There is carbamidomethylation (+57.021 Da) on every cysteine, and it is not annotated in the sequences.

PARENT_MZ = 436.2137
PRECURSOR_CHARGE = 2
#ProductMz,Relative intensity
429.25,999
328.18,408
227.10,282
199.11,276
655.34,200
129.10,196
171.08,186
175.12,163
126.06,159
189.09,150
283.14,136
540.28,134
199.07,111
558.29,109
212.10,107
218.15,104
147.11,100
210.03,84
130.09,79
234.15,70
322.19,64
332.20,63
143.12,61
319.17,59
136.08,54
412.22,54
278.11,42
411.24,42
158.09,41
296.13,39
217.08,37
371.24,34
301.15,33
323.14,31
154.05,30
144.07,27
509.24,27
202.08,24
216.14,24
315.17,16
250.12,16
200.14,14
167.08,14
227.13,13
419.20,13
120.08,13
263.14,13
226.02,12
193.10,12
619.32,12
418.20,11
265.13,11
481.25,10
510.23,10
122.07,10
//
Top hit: ESPEPNAK
Assignment confidence: very strong, 99%
Competing matches: none close
Modified residues: none | Elemental formula: C36H58N10O15 | Monoisotopic mass: 870.4083 Da | Mass error: +5.2 ppm | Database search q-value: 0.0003 | Measured neutral mass: 870.413 Da
Assigned peaks: 129.10 [y1-H2O+], 130.09 [y1-NH3+], 147.11 [y1+], 189.09 [a2+], 199.07 [b2-H2O+], 199.11 [internal PE-CO], 200.14 [y2-H2O+], 212.10 [internal PN], 217.08 [b2+], 218.15 [y2+], 227.10 [internal PE], 283.14 [internal PNA], 296.13 [b3-H2O+], 315.17 [y3-NH3+], 319.17 [y6-H2O++], 328.18 [y6++], 332.20 [y3+], 411.24 [y4-H2O+], 412.22 [y4-NH3+], 429.25 [y4+], 509.24 [internal PEPNA], 540.28 [y5-H2O+], 558.29 [y5+], 655.34 [y6+]

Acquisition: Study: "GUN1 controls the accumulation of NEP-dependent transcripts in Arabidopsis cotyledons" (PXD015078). Source species: Arabidopsis thaliana. Experimental condition: strain: Col-0; genotype: wild type; material: seedlings (cotyledons); treatment: lincomycin; time: 6 days after sowing; extract: soluble protein fraction. Proteolysis was carried out with trypsin. Analysis was carried out on Q Exactive.